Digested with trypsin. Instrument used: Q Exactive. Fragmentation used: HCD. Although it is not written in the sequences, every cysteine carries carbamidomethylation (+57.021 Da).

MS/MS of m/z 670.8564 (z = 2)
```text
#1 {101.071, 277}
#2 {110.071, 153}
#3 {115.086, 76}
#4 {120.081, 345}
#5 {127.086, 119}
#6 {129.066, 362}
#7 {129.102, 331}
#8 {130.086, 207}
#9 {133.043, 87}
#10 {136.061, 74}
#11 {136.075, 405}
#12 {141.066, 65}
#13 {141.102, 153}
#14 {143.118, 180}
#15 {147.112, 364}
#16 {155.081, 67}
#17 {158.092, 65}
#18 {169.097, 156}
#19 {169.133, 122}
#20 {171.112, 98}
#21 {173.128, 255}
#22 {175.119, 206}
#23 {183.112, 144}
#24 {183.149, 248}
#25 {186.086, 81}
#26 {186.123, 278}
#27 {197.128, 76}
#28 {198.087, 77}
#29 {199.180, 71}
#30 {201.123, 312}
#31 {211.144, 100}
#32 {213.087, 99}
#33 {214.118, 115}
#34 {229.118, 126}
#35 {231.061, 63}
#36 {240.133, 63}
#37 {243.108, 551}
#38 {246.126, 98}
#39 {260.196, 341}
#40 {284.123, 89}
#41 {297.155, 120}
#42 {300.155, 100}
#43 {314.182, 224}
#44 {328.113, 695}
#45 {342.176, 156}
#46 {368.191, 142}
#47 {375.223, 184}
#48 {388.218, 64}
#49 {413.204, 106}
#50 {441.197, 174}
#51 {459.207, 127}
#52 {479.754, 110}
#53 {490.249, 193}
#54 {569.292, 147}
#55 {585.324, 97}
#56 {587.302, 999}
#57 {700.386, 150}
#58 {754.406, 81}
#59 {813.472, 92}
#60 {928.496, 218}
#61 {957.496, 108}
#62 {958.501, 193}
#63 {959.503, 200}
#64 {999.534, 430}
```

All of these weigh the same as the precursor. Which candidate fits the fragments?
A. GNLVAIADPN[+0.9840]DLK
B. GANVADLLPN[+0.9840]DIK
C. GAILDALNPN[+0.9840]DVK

B, namely GANVADLLPN[+0.9840]DIK. Matched ions (b and y): 8 for A, 13 for B and 2 for C.

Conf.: secure
Assigned peaks: 101.071 -> a2; 129.066 -> b2; 129.102 -> y1-H2O; 130.086 -> y1-NH3; 147.112 -> y1; 243.108 -> b3; 260.196 -> y2; 300.155 -> int(ADL); 314.182 -> a4; 328.113 -> int(PN[+0.9840]D); 342.176 -> b4; 375.223 -> y3; 441.197 -> int(LPN[+0.9840]D); 490.249 -> y4; 569.292 -> y5-H2O; 587.302 -> y5; 700.386 -> y6; 754.406 -> b8; 813.472 -> y7; 928.496 -> y8; 999.534 -> y9